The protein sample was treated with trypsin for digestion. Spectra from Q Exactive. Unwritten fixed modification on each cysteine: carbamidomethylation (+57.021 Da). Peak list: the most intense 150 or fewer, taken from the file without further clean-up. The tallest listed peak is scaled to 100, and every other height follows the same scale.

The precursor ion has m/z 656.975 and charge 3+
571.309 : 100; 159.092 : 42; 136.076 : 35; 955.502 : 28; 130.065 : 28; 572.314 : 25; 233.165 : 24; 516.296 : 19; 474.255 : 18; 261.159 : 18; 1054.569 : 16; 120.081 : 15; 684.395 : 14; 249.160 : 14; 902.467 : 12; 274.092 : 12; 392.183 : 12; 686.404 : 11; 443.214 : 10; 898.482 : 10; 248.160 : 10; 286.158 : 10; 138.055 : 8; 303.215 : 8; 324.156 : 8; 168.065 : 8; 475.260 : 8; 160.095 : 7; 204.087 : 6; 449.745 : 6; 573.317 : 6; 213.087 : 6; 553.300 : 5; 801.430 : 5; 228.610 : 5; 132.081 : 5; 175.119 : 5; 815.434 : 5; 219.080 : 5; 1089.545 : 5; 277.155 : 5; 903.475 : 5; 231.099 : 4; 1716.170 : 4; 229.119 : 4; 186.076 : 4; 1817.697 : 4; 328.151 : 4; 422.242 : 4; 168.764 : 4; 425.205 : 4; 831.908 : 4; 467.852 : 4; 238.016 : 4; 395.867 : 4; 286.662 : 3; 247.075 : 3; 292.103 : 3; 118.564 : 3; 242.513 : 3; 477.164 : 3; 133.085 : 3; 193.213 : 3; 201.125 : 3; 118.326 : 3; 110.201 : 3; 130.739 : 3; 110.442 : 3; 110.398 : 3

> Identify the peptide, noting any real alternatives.
YLDMTEQWSMLPPETK
Est. probability: 99%

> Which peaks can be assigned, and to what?
248.160 -> y2 +TK; 474.255 -> y4 +PE; 571.309 -> y5 +P; 286.158 -> y5++; 684.395 -> y6 +L; 815.434 -> y7 +M; 902.467 -> y8 +S; 277.155 -> b2 +YL; 392.183 -> b3 +D; 229.119 -> y4-NH3++; 553.300 -> y5-H2O; 249.160 -> a2; 213.087 -> internal TE-H2O; 219.080 -> internal SM; 231.099 -> internal TE; 247.075 -> internal DM; 324.156 -> internal PPE; 328.151 -> internal PET; 425.205 -> internal PPET; 477.164 -> internal DMTE; 136.076 -> immonium Y; 159.092 -> immonium W; 160.095 -> immonium W M+1; 286.662 -> y5++ M+1; 475.260 -> y4 M+1; 572.314 -> y5 M+1; 573.317 -> y5 M+2; 903.475 -> y8 M+1
Looks chimeric with: FLVGPDGIPIMR, charge 2, m/z 657.87; its peaks: 175.119 -> y1; 261.159 -> b2; 516.296 -> y4; 686.404 -> y6; 801.430 -> y7; 898.482 -> y8; 955.502 -> y9; 1054.569 -> y10